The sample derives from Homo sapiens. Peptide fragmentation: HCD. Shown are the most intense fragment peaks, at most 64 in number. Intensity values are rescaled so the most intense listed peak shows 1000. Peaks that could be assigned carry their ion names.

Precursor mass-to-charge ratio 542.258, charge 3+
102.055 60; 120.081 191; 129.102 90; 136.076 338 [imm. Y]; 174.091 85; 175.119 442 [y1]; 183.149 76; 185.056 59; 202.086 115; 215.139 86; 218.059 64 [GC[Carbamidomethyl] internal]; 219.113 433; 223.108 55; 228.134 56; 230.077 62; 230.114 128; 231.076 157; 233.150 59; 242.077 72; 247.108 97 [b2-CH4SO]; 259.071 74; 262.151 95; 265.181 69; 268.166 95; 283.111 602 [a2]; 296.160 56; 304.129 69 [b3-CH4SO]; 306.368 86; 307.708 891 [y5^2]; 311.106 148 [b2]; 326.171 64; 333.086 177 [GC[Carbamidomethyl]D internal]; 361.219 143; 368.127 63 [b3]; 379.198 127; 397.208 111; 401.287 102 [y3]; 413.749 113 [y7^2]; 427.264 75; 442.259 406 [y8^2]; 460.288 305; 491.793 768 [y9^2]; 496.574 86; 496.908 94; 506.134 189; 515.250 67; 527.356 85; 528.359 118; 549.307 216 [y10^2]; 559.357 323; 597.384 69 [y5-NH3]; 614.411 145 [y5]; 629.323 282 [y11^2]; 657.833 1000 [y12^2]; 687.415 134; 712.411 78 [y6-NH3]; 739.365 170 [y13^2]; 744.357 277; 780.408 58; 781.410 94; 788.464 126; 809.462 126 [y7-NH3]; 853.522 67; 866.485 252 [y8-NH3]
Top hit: M[Oxidation]YGC[Carbamidomethyl]DVGPDGRLLR
Estimated confidence: very strong, 99%
Elemental formula: C67H109N21O22S2
Matched intensity: 58%
Observed mass: 1623.752 Da
Stretches of unproven order: P8-D9, G10-R11